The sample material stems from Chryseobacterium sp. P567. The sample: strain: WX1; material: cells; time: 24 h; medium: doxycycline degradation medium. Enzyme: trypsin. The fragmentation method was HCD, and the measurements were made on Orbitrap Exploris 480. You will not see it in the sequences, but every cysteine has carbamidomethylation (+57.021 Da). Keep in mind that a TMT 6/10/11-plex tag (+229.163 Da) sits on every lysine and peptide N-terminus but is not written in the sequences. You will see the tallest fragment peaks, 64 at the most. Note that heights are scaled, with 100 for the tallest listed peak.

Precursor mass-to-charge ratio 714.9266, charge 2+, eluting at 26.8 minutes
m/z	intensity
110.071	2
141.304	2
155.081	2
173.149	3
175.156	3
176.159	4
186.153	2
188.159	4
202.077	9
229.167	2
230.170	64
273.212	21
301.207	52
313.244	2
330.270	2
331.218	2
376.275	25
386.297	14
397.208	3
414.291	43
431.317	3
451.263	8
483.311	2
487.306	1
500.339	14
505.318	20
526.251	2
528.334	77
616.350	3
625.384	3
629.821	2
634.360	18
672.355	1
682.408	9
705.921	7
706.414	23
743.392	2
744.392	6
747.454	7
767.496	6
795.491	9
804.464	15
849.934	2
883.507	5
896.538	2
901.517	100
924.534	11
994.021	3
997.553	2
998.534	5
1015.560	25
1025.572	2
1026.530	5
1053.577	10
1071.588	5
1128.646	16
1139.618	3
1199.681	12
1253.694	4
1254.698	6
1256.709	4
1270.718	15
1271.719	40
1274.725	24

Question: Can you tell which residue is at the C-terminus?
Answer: K (lysine).

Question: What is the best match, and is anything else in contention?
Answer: ALNPGLEEK
Assignment confidence: 99%
Not ruled out: -

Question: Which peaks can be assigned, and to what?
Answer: 155.081 -> internal-PG, 230.170 -> cleaved tag, 273.212 -> a1, 301.207 -> b1, 376.275 -> y1, 386.297 -> a2, 397.208 -> internal-PGLE, 414.291 -> b2, 451.263 -> y6^2, 487.306 -> y2-H2O, 500.339 -> a3, 505.318 -> y2, 526.251 -> internal-PGLEE, 528.334 -> b3, 616.350 -> y3-H2O, 625.384 -> b4, 634.360 -> y3, 682.408 -> b5, 705.921 -> p-H2O^2, 706.414 -> p-NH3^2, 767.496 -> a6, 795.491 -> b6, 804.464 -> y5, 883.507 -> y6-H2O, 896.538 -> a7, 901.517 -> y6, 924.534 -> b7, 997.553 -> y7-H2O, 998.534 -> y7-NH3, 1015.560 -> y7, 1053.577 -> b8, 1128.646 -> y8

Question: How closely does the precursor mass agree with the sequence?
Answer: Since the calculated m/z is 714.9268, the error works out to -0.2 ppm.

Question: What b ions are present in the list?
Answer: b1, b2, b3, b4, b5, b6, b7 and b8.